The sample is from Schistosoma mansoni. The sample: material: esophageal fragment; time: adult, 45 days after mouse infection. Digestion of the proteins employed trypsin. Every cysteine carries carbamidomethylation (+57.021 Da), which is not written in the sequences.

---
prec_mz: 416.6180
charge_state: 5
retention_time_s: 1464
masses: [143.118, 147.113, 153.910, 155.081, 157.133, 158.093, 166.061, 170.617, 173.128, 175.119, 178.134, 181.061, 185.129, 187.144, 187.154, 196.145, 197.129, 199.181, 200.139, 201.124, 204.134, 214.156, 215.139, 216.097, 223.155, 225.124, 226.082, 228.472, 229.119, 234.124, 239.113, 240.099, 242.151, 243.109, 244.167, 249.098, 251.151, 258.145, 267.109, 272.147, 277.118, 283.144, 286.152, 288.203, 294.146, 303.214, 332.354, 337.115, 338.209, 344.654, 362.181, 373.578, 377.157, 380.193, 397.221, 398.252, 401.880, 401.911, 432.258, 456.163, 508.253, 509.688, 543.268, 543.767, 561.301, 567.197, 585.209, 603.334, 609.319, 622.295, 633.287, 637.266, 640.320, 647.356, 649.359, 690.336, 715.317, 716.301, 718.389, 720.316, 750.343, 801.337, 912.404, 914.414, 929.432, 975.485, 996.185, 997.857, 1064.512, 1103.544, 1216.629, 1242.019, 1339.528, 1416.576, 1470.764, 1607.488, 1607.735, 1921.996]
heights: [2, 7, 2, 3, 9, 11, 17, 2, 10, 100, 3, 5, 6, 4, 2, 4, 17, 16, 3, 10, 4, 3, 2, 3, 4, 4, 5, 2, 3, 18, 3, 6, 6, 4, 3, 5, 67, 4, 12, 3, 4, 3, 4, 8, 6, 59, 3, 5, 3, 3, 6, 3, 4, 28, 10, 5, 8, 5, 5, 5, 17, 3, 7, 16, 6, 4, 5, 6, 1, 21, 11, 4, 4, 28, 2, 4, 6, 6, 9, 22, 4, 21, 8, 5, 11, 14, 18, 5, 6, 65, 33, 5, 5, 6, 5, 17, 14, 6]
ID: IHEQNQLLQEREEEKR (confidence 99%)
Modifications: none
Theoretical neutral mass: 2078.0505 Da
Error: +1.5 ppm
Share of listed intensity explained: 51%
Bond coverage: 12 of 15
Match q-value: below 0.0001
Taxon: Schistosoma mansoni
Residues whose order the peaks leave open: I1-H2, Q6-L7, E10-R11
Matched peaks:
158.093: y1-NH3
175.119: y1
214.156: internal-QL-CO
223.155: a2
239.113: internal-HE-CO
242.151: internal-QL
243.109: internal-QN
249.098: internal-HE-H2O
251.151: b2
258.145: internal-EK
267.109: internal-HE
272.147: y4-H2O(2+)
286.152: internal-ER
303.214: y2
362.181: b3-H2O
380.193: b3
432.258: y3
508.253: b4
543.268: y8-H2O(2+)
543.767: y8-NH3(2+)
561.301: y4
622.295: b5
690.336: y5
975.485: y7
1103.544: y8
1216.629: y9